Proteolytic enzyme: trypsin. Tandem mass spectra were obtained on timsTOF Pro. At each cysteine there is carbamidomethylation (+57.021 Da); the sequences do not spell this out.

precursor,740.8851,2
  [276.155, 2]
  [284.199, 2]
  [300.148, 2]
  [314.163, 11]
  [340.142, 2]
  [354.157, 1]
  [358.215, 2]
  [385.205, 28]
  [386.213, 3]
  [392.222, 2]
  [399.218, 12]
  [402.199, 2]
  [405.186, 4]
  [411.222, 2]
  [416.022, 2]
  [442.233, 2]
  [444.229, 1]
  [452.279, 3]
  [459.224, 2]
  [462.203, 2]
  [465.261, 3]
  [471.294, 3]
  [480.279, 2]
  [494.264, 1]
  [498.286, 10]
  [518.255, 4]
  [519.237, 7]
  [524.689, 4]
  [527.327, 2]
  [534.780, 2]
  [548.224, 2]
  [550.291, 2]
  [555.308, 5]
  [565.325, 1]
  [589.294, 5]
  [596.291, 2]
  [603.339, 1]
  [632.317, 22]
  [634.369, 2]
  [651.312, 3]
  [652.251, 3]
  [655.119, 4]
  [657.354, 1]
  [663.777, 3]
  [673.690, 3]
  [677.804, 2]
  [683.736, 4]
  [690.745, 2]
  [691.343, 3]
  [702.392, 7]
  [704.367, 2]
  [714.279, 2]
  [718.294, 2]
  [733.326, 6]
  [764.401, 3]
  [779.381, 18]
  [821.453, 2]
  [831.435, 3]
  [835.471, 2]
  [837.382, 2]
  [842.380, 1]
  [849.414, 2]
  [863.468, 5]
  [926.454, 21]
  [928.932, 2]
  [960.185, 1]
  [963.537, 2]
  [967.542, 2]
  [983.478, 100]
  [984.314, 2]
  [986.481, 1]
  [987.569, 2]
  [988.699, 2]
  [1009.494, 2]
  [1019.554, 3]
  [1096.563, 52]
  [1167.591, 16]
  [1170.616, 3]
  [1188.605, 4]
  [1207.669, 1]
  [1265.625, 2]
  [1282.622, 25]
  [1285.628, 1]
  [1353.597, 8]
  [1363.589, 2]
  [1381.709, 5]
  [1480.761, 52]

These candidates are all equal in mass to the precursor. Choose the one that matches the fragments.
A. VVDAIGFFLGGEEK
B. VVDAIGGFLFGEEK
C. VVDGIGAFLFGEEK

VVDAIGFFLGGEEK, listed as A.

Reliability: firm
Annotated peaks:
mz,ion
276.155,y2
314.163,b3
385.205,b4
399.218,int VDAI
480.279,b5-H2O
498.286,b5
519.237,y5
555.308,b6
632.317,y6
691.343,y13++
702.392,b7
779.381,y7
831.435,b8-H2O
926.454,y8
983.478,y9
1019.554,b10
1096.563,y10
1167.591,y11
1265.625,y12-NH3
1282.622,y12
1381.709,y13
1480.761,prec